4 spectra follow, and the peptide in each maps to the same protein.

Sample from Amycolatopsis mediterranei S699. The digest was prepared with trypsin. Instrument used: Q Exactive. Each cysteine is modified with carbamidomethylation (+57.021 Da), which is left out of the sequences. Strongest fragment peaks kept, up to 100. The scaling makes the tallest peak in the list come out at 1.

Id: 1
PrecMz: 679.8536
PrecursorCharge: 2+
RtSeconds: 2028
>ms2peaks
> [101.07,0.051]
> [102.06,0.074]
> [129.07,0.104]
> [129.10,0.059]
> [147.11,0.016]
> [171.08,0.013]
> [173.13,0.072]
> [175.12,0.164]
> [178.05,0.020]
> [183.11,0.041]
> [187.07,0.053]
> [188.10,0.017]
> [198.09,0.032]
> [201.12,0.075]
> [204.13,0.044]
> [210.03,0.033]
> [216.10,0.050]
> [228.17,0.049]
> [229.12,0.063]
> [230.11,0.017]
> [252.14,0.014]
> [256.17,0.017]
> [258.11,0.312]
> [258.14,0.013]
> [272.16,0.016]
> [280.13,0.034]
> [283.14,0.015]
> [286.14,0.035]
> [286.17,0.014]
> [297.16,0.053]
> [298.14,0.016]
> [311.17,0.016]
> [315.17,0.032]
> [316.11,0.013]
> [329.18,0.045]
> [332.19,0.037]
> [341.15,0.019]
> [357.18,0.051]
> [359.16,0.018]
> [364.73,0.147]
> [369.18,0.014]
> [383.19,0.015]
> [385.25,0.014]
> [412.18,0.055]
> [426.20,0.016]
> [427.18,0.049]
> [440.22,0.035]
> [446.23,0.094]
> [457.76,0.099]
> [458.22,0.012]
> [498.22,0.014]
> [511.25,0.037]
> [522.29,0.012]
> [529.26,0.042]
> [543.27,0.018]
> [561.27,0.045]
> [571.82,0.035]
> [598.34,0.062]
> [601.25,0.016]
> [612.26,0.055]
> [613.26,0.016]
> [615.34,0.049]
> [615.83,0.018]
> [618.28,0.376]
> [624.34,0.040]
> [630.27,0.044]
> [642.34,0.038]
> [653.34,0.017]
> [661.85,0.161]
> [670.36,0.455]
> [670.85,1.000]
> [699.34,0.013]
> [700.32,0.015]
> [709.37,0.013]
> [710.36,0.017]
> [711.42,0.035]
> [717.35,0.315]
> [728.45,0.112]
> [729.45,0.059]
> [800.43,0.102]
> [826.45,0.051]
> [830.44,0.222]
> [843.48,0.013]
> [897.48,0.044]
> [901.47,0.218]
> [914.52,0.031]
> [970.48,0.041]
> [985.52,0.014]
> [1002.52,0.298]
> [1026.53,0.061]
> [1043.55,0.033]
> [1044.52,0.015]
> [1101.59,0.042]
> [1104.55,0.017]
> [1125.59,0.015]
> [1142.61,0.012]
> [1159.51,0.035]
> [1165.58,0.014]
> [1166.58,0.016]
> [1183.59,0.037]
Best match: AGEVTALVGDNGAGK
Assignment confidence: 0.90
Marked peaks:
147.11 → y1
204.13 → y2
332.19 → y4
446.23 → y5
561.27 → y6
618.28 → y7
717.35 → y8
830.44 → y9
901.47 → y10
1002.52 → y11
1101.59 → y12
615.83 → y13 2+
129.07 → b2
258.11 → b3
357.18 → b4
458.22 → b5
529.26 → b6
642.34 → b7
129.10 → y1-H2O
258.14 → y3-NH3
315.17 → y4-NH3
601.25 → y7-NH3
699.34 → y8-H2O
700.32 → y8-NH3
440.22 → b5-H2O
511.25 → b6-H2O
624.34 → b7-H2O
101.07 → a2
230.11 → a3
329.18 → a4
670.85 → precursor-H2O 2+
173.13 → internal VT-CO
183.11 → internal VT-H2O
187.07 → internal GE
201.12 → internal VT
229.12 → internal EV
272.16 → internal VTA
286.14 → internal GEV
286.17 → internal TAL
385.25 → internal VTAL
102.06 → E immonium
Apparently also in the isolation window: QSVEADINGLRR, 2+, precursor 679.36. Ions: y1 175.12, b2 216.10, b6 630.27, y6 728.45, y7 843.48, y8 914.52, y9 1043.55

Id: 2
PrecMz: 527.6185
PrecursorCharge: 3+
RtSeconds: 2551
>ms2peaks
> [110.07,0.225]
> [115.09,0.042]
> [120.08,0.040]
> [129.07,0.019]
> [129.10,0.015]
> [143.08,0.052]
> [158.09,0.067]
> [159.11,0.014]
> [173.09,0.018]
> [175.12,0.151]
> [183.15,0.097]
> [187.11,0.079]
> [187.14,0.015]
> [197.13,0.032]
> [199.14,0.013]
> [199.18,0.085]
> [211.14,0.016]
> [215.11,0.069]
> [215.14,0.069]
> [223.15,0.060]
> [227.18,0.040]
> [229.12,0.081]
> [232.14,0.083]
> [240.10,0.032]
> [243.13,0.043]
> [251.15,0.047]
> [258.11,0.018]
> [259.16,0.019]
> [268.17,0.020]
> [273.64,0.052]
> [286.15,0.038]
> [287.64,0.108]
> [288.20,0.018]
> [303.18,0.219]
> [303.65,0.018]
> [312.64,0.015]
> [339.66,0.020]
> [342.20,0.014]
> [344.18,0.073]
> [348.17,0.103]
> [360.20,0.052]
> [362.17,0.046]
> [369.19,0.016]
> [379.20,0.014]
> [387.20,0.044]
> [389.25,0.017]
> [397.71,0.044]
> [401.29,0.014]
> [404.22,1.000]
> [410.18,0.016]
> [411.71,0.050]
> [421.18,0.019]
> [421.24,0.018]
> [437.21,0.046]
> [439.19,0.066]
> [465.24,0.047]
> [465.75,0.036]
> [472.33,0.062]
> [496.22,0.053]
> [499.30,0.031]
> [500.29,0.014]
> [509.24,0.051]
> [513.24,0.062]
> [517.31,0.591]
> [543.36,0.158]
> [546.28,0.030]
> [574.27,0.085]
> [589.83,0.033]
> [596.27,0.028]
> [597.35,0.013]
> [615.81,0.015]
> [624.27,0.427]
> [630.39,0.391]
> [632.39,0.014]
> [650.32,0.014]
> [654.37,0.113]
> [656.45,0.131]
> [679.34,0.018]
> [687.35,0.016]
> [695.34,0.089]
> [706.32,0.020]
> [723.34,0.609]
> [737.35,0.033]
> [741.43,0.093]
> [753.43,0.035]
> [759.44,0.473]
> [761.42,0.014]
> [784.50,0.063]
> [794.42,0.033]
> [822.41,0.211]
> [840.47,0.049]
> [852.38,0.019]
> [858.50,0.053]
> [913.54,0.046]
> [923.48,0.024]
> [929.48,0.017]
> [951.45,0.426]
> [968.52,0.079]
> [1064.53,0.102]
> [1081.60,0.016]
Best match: DVSHGQVVELITAGR
Assignment confidence: 0.99
Marked peaks:
175.12 → y1
232.14 → y2
303.18 → y3
404.22 → y4
517.31 → y5
259.16 → y5 2+
630.39 → y6
759.44 → y7
858.50 → y8
439.19 → b4
496.22 → b5
624.27 → b6
312.64 → b6 2+
723.34 → b7
362.17 → b7 2+
822.41 → b8
411.71 → b8 2+
951.45 → b9
1064.53 → b10
158.09 → y1-NH3
215.11 → y2-NH3
286.15 → y3-NH3
387.20 → y4-NH3
499.30 → y5-H2O
741.43 → y7-H2O
421.24 → y8-NH3 2+
421.18 → b4-H2O
706.32 → b7-NH3
187.11 → a2
695.34 → a7
794.42 → a8
129.07 → internal AG
173.09 → internal TA
187.14 → internal IT-CO
197.13 → internal IT-H2O
199.14 → internal VV
199.18 → internal LI-CO
215.14 → internal IT
227.18 → internal LI
229.12 → internal VE
243.13 → internal EL
342.20 → internal VEL
410.18 → internal SHGQ
110.07 → H immonium
Apparently also in the isolation window: HIDAHLLEPIGASVGAHTIR, 4+, precursor 527.54. Ions: b2 251.15, y2 288.20, y3 389.25, b4 437.21, b5 574.27, y5 597.35, y6 654.37, y7 753.43, y8 840.47, b8 929.48, y10 968.52, y11 1081.60

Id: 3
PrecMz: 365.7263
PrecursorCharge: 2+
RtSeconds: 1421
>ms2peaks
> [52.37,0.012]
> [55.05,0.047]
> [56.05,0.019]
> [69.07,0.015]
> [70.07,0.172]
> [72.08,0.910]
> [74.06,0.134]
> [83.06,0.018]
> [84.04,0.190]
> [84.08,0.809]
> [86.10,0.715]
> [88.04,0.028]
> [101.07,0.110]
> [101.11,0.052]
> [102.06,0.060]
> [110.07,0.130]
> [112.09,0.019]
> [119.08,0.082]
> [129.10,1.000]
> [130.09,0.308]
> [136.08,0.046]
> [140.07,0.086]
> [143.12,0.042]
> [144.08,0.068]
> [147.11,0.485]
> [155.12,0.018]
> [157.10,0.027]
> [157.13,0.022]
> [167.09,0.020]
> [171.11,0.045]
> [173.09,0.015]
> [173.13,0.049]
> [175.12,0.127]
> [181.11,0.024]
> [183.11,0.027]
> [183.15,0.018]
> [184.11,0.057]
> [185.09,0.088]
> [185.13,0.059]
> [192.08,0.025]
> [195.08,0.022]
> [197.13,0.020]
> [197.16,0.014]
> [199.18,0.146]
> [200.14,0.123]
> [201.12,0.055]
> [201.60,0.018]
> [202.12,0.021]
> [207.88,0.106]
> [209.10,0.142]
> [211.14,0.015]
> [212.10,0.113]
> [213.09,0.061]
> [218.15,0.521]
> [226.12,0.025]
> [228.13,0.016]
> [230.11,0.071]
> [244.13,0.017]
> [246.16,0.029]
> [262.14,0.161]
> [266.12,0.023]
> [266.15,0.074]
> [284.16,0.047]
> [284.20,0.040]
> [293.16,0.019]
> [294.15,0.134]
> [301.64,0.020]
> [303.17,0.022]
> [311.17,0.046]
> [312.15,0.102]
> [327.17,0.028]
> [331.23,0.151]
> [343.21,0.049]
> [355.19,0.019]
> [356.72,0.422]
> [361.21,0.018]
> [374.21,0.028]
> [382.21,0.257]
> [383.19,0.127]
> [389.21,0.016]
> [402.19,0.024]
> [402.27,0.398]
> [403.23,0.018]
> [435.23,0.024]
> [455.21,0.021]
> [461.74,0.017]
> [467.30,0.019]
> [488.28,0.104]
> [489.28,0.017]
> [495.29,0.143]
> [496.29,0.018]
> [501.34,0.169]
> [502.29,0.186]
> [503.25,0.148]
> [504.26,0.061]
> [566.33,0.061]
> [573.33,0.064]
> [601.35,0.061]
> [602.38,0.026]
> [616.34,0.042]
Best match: QTVAIAK
Assignment confidence: 0.99
Marked peaks:
147.11 → y1
218.15 → y2
331.23 → y3
402.27 → y4
501.34 → y5
602.38 → y6
230.11 → b2
129.10 → y1-H2O
130.09 → y1-NH3
200.14 → y2-H2O
201.12 → y2-NH3
212.10 → b2-H2O
213.09 → b2-NH3
311.17 → b3-H2O
312.15 → b3-NH3
382.21 → b4-H2O
383.19 → b4-NH3
495.29 → b5-H2O
566.33 → b6-H2O
101.07 → a1
202.12 → a2
356.72 → precursor-H2O 2+
143.12 → internal VA-CO
157.13 → internal AI-CO
171.11 → internal VA
185.13 → internal AI
284.20 → internal VAI
72.08 → V immonium
74.06 → T immonium
84.04 → Q-NH3 immonium
84.08 → K-NH3 immonium
86.10 → L/I immonium
101.11 → K immonium

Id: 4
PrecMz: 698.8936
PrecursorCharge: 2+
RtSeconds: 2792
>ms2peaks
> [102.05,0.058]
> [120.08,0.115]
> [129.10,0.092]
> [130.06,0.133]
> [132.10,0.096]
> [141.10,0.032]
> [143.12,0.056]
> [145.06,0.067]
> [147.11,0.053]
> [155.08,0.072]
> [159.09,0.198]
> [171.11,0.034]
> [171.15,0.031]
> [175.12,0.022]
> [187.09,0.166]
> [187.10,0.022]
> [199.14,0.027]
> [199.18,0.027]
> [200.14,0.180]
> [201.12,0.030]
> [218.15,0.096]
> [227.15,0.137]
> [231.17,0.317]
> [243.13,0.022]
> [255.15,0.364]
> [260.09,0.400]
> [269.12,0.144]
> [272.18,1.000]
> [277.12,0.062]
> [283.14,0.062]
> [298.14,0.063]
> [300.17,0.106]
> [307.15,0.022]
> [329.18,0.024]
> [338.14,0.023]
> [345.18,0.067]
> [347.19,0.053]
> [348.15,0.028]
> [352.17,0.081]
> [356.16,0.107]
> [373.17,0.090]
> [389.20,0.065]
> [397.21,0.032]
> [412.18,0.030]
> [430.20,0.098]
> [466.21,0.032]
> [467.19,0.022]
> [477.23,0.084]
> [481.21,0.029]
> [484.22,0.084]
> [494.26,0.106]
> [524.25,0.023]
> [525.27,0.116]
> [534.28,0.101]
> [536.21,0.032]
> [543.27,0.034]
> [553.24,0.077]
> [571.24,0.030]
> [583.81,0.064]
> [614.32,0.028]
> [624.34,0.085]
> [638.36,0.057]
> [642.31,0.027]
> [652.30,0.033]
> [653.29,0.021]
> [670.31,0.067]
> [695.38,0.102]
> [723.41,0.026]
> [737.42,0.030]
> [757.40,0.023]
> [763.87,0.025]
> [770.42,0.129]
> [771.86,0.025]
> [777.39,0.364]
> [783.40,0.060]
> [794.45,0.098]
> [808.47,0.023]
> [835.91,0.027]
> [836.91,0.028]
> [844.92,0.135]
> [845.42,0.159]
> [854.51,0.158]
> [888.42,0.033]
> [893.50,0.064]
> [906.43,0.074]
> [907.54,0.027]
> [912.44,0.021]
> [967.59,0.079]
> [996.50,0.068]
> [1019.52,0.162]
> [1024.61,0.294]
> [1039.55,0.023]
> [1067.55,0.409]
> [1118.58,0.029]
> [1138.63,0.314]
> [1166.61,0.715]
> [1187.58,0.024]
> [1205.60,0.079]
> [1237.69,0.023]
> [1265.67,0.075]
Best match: SGDLGLARPEAVVL
Assignment confidence: 0.99
Marked peaks:
132.10 → y1
231.17 → y2
854.51 → y8
967.59 → y9
1024.61 → y10
145.06 → b2
260.09 → b3
373.17 → b4
430.20 → b5
543.27 → b6
614.32 → b7
770.42 → b8
996.50 → b10
1067.55 → b11
534.28 → b11 2+
1166.61 → b12
583.81 → b12 2+
1265.67 → b13
412.18 → b5-H2O
525.27 → b6-H2O
624.34 → b13-H2O 2+
345.18 → a4
1039.55 → a11
1138.63 → a12
1237.69 → a13
298.14 → internal PEA
397.21 → internal PEAV
102.05 → E immonium

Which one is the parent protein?
ABC transport system ATP-binding protein (RAM_13125, A0A9R0U826).

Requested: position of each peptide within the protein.
AGEVTALVGDNGAGK (30-44), QTVAIAK (150-156), DVSHGQVVELITAGR (229-243), SGDLGLARPEAVVL (244-257).

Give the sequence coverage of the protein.
The coverage comes to 51 of 257 residues, or 20%.